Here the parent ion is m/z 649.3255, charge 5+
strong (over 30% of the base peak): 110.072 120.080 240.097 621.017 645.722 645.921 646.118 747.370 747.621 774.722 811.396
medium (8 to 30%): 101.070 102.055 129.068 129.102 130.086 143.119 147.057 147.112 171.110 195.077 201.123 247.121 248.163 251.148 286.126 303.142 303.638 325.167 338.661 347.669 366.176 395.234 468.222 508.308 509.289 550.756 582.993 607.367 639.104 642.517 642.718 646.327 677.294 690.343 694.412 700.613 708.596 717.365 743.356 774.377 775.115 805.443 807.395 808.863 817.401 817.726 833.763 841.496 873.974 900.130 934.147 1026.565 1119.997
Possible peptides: unassigned
Measured neutral mass: 3241.591 Da

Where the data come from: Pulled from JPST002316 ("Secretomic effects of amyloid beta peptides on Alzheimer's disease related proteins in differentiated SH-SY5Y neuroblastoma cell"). The sample was taken from Homo sapiens. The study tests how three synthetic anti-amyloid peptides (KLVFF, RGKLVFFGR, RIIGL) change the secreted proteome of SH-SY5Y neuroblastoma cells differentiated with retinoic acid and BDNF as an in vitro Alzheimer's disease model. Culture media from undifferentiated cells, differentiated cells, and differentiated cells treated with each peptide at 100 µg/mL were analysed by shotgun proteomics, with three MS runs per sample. Experimental condition: strain: SH-SY5Y; material: culture medium (secretome); differentiation: retinoic acid and BDNF; dose: 100 µg/mL; medium: DMEM with 10% FBS; method: nanoLC ZenoTOF 7600 DDA. Enzymatic digestion was performed using trypsin. These are HCD spectra.